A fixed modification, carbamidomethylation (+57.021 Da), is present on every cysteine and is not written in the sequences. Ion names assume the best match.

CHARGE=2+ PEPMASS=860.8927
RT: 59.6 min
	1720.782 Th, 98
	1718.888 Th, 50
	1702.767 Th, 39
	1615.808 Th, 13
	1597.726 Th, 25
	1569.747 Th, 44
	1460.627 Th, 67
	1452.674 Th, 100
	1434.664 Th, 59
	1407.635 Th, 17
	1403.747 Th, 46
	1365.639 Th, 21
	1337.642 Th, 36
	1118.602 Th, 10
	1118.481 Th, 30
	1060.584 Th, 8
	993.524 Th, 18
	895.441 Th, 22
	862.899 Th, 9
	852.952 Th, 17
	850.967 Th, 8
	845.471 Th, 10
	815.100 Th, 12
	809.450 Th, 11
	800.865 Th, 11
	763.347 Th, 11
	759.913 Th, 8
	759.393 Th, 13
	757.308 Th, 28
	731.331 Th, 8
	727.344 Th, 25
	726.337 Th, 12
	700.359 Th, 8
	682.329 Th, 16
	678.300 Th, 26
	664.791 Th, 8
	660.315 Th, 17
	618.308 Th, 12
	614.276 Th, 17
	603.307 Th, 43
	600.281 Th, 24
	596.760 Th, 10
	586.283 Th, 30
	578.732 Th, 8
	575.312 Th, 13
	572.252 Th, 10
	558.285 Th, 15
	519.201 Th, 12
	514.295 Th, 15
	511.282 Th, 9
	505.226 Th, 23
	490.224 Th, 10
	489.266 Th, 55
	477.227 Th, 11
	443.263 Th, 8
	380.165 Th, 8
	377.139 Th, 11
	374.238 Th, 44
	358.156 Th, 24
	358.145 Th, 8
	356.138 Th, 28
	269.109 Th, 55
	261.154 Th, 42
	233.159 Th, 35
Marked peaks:
233.159  a2
261.154  b2
269.109  y2
356.138  y3
374.238  b3
489.266  b4
519.201  y4
575.312  a5
586.283  b5-NH3
603.307  b5
700.359  b6
757.308  y6
1118.481  y9
1337.642  a11
1365.639  b11
1434.664  b12-H2O
1452.674  b12
1460.627  y12
1597.726  b13-H2O
Call: FLLDNPYTHTYSYS
Confidence: confident
Alternative assignments: none
Formula: C81H109N17O25 | Theoretical neutral mass: 1719.7781 Da | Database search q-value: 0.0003 | Taxon: Homo sapiens | Measured neutral mass: 1719.771 Da | Termini: one end was not made by the enzyme

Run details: The digest was prepared with trypsin.